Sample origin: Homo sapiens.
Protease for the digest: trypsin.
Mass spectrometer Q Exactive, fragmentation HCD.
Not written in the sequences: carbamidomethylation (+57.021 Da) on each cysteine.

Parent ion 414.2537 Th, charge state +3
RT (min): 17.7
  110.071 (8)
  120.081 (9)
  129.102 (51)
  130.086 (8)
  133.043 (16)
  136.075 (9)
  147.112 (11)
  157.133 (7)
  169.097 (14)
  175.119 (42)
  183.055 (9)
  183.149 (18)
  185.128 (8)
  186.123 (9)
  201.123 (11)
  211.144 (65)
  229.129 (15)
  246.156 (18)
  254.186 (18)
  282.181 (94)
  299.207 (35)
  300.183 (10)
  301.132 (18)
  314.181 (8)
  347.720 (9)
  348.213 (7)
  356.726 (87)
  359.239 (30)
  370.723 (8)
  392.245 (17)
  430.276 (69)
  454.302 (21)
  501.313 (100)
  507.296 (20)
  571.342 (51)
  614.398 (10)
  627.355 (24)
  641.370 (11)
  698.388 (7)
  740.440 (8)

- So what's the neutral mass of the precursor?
  1239.739 Da, the result of (m/z minus 1.00728) times 3.

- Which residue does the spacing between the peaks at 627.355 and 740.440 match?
  The peaks are 113.085 apart, matching leucine or isoleucine (L/I) with residue mass 113.084.

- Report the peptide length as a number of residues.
  A total of 11 residues.

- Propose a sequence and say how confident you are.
  VKRNELAALAR, confident, 99%

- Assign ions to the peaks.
    157.133 LA-CO internal
  175.119 y1
  185.128 LA internal
  211.144 b2-NH3
  229.129 y2-NH3
  246.156 y2
  314.181 b5++
  359.239 y3
  370.723 b6++
  430.276 y4
  501.313 y5
  507.296 y9++
  571.342 y10++
  614.398 y6
  627.355 b5
  740.440 b6

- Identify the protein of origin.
  Podocan (PODN, Q7Z5L7), residues 458 to 468.

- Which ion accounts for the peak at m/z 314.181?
  m/z 314.181, ion b5++, the first 5 residues (VKRNE), charge 2+.

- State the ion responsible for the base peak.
  The signal at m/z 501.313 corresponds to y5, namely the last 5 residues (AALAR), charge 1+.

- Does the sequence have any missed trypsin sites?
  Count: 2. Location: after K2 and R3.